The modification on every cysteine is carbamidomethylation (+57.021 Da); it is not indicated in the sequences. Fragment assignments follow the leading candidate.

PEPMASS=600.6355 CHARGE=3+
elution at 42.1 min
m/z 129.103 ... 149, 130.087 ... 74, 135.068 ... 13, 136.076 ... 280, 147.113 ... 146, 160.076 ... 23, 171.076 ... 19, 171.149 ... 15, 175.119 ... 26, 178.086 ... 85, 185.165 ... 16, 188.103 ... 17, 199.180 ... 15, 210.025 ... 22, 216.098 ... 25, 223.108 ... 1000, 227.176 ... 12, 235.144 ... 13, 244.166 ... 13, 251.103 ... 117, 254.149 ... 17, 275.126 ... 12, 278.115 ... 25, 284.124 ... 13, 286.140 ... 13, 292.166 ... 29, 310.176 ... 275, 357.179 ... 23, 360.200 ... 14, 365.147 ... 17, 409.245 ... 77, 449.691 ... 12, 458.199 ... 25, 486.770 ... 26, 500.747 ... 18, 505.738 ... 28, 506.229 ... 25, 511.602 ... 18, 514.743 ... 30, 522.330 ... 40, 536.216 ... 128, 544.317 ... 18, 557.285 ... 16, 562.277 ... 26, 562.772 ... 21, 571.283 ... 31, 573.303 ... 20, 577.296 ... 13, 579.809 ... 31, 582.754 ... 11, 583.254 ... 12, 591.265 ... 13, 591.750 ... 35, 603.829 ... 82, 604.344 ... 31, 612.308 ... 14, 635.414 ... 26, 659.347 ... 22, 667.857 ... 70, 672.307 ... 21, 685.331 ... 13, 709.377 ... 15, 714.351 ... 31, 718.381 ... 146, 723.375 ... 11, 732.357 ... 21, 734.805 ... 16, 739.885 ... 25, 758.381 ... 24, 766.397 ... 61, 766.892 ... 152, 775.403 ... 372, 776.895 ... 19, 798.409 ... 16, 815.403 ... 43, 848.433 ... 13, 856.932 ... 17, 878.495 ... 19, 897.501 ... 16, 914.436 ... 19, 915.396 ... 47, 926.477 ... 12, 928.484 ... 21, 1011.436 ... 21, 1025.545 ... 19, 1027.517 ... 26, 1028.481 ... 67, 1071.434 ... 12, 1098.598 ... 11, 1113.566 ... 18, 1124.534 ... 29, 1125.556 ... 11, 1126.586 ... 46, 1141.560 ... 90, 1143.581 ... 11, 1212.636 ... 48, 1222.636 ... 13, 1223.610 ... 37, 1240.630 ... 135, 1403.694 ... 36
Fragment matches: 129.103: y1-H2O; 130.087: y1-NH3; 136.076: Y immonium; 147.113: y1; 188.103: internal NT-CO; 199.180: internal LL-CO; 216.098: internal NT; 223.108: a2; 227.176: internal LL; 251.103: b2; 278.115: internal YN; 292.166: y2-H2O; 310.176: y2; 357.179: internal NEL; 365.147: b3; 409.245: y3; 522.330: y4; 603.829: y10²⁺; 635.414: y5; 659.347: y11-NH3²⁺; 667.857: y11²⁺; 709.377: y12-H2O²⁺; 718.381: y12²⁺; 766.397: y13-H2O²⁺; 766.892: y13-NH3²⁺; 775.403: y13²⁺; 856.932: y14²⁺; 878.495: y7
Potential peptides: {"SYNTQGRDNELLVYK": "99%"}
Mods: none | Precursor error: -0.2 ppm | Matched intensity: 63% | Taxon: Homo sapiens

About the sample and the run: This one is from Homo sapiens. Experimental condition: material: lung tissue; clinical group: adjacent non-malignant lung tissue; method: nanoLC-MS/MS, Q Exactive Plus, data-dependent, label-free. Fragmentation by HCD.